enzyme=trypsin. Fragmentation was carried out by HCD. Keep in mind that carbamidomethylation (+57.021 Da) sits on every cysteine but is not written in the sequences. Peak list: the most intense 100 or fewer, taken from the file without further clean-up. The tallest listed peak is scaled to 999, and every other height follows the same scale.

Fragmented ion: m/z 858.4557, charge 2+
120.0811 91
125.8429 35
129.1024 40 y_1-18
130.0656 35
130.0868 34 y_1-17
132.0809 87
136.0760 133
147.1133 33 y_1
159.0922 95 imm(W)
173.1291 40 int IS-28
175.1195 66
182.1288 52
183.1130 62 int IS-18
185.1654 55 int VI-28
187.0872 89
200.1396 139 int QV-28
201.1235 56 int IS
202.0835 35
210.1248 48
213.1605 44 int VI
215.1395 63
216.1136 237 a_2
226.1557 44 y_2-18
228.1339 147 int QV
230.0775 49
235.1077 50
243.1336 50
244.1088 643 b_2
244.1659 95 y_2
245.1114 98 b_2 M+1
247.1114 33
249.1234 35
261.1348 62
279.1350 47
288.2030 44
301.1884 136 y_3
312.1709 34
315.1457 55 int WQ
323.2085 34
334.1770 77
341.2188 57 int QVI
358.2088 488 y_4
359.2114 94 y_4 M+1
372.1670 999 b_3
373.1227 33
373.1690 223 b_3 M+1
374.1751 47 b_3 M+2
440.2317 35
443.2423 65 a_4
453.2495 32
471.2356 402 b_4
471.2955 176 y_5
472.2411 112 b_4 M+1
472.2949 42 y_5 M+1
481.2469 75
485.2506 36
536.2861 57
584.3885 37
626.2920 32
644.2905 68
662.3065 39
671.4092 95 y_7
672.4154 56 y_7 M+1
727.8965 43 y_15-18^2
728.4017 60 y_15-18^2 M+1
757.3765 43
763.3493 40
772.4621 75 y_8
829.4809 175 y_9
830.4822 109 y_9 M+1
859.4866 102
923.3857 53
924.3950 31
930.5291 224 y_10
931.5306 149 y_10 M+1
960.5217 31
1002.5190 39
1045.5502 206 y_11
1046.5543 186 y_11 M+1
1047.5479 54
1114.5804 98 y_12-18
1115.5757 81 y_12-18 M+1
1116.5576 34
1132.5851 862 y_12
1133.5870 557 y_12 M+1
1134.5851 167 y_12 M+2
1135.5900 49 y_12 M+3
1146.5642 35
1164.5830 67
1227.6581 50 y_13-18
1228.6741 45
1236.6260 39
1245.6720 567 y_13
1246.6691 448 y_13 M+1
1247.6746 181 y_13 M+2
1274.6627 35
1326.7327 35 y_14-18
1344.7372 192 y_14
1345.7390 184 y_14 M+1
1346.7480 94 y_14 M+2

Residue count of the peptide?
17 residues long.

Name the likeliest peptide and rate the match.
1) GWQVISDTGTSLIGGPK: 99%

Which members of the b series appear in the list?
b2, b3 and b4.

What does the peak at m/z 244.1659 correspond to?
The peak at m/z 244.1659 is the ion y_2, which here means the last 2 residues (PK), charge 1+.